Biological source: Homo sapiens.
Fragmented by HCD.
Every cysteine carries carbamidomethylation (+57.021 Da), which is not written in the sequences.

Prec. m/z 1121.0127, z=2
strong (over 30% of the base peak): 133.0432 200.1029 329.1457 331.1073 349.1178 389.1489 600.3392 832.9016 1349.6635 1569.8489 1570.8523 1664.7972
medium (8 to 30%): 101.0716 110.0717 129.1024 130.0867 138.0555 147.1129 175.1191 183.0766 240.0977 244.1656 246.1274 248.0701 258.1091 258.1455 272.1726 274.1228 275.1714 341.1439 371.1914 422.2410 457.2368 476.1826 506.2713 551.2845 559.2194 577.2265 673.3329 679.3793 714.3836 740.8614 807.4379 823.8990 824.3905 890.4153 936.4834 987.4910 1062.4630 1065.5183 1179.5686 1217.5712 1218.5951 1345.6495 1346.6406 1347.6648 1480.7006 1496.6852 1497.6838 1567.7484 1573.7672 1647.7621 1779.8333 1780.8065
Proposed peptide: TSCIDPSMGLNEEQKEFQK
How sure: 99%
Modified residues: only the fixed ones
Elemental formula: C93H149N25O35S2
Calculated monoisotopic mass: 2240.0089 Da
Precursor mass error: +0.9 ppm
Share of listed intensity explained: 65%
Protein's organism: Homo sapiens
Neutral mass: 2240.011 Da
Fragment ions: 101.0716 -> imm(Q); 129.1024 -> y1-H2O; 130.0867 -> y1-NH3; 133.0432 -> imm(C(cam)); 147.1129 -> y1; 240.0977 -> internal-EQ-H2O; 246.1274 -> internal-CI-CO; 248.0701 -> internal-SC; 258.1091 -> internal-EQ; 258.1455 -> y2-NH3; 274.1228 -> internal-CI; 275.1714 -> y2; 331.1073 -> b3-H2O; 349.1178 -> b3; 389.1489 -> internal-CID; 422.2410 -> y3; 476.1826 -> internal-SCID; 551.2845 -> y4; 559.2194 -> b5-H2O; 577.2265 -> b5; 679.3793 -> y5; 740.8614 -> y12++; 807.4379 -> y6; 823.8990 -> y14-H2O++; 824.3905 -> y14-NH3++; 832.9016 -> y14++; 890.4153 -> y15++; 936.4834 -> y7; 1062.4630 -> b10; 1065.5183 -> y8; 1179.5686 -> y9; 1349.6635 -> y11; 1480.7006 -> y12; 1567.7484 -> y13; 1647.7621 -> y14-NH3; 1664.7972 -> y14; 1779.8333 -> y15